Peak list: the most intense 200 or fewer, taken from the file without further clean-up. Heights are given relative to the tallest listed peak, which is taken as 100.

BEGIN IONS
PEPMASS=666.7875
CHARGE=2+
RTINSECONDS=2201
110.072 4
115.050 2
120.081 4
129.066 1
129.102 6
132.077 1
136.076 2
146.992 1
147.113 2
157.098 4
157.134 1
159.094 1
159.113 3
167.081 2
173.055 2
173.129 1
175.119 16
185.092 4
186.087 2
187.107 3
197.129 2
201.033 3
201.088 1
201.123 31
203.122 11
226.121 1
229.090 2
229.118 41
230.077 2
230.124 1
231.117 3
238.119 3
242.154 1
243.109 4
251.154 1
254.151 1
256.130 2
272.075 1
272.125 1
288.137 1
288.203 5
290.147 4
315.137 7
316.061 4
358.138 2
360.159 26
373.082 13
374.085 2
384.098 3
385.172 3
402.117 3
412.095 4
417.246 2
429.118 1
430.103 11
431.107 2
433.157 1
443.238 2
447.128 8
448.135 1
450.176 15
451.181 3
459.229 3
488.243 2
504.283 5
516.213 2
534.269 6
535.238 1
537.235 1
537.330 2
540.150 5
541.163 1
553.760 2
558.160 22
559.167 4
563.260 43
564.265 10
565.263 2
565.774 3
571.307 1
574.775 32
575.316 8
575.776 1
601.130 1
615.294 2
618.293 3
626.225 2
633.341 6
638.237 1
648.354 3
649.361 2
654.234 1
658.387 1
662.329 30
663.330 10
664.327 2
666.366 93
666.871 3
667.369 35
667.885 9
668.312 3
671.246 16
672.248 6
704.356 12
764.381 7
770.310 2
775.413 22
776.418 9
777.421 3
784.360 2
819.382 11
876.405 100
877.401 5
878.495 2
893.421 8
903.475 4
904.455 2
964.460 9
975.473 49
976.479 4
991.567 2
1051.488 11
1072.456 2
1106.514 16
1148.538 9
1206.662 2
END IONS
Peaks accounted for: y1 = 175.119; b2 = 201.033; GDG internal = 230.077; GGQ internal = 243.109; y2 = 290.147; b3 = 316.061; DGGQ internal = 358.138; b4 = 373.082; b4+i = 374.085; b5-H2O = 412.095; b5 = 430.103; b5+i = 431.107; y7-H2O(2+) = 443.238; y3 = 450.176; y3+i = 451.181; b6-H2O = 540.150; b6 = 558.160; b6+i = 559.167; y4 = 563.260; y4+i = 564.265; y5 = 662.329; y5+i = 663.330; y5+2i = 664.327; b7 = 671.246; b7+i = 672.248; b8 = 770.310; y6 = 775.413; y6+i = 776.418; y6+2i = 777.421; y7 = 903.475
Top hit: C[Pyro-carbamidomethyl]GDGGQLVLC[Carbamidomethyl]DR - fair, 70%; alternatively something unlisted - speculative, 30%
Neutral mass: 1331.560 Da

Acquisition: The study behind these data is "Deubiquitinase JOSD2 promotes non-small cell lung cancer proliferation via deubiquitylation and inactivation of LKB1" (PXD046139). The biological material was derived from Homo sapiens. Experimental condition: material: cell lysate affinity pull-down. Enzyme: trypsin. Mass spectrometer Q Exactive Plus, fragmentation HCD.